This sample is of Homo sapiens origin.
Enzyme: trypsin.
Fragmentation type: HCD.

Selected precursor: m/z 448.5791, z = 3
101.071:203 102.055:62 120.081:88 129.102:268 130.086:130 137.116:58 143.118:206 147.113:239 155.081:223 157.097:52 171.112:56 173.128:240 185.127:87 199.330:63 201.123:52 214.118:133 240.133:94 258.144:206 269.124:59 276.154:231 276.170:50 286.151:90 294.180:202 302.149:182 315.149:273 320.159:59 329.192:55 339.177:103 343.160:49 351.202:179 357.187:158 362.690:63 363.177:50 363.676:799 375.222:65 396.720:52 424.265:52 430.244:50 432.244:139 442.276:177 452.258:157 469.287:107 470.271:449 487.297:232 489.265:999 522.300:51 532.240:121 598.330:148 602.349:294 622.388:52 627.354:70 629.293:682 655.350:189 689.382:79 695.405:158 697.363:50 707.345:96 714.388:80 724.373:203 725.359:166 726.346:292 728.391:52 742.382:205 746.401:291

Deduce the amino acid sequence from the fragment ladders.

Precursor neutral mass is 1342.715 Da (m/z 448.5791, charge state 3+).

Reading the y ions from the C-terminus, with water plus a proton (19.018) as the start:
y1 147.113: +128.095 = K
y2 276.154: +129.041 = E
y3 375.222: +99.068 = V
y4 432.244: +57.022 = G
y5 489.265: +57.021 = G
y6 602.349: +113.084 = L/I
y7 689.382: +87.033 = S
y8 746.401: +57.019 = G
What remains between the final y ion and the whole peptide (MH+)? 597.32 = an open gap

We read the b series from the N-terminus, starting from a proton (1.007):
b2 286.151: +285.144 = a gap (could be E + R, or V + W, in either order)
b3 357.187: +71.036 = A
b4 470.271: +113.084 = L/I
b5 598.330: +128.059 = Q
b6 655.350: +57.020 = G
b7 742.382: +87.032 = S

Sequence with mass gaps: <gap 285.144>ALQGSLGGVEK. I and L are not distinguished.

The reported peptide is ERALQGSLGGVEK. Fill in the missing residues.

Gap 285.144 -> ER (285.144)
Calculated mass 1342.720 Da; observed 1342.715 Da.

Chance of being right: 99%
Identified fragments: {"101.071": "imm(Q)", "102.055": "a1", "129.102": "y1-H2O", "130.086": "y1-NH3", "143.118": "LG-CO internal", "147.113": "y1", "157.097": "GV internal", "171.112": "LG internal", "173.128": "SL-CO internal", "185.127": "AL internal", "201.123": "SL internal", "214.118": "GGV internal", "258.144": "y2-H2O", "269.124": "b2-NH3", "276.154": "y2", "286.151": "b2", "329.192": "a3", "339.177": "b3-H2O", "343.160": "GGVE internal", "357.187": "b3", "362.690": "b7-H2O(2+)", "375.222": "y3", "432.244": "y4", "442.276": "a4", "452.258": "b4-H2O", "469.287": "RALQ internal", "470.271": "b4", "489.265": "y5", "598.330": "b5", "602.349": "y6", "627.354": "a6", "655.350": "b6", "689.382": "y7", "714.388": "a7", "724.373": "b7-H2O", "725.359": "b7-NH3", "728.391": "y8-H2O", "742.382": "b7", "746.401": "y8"}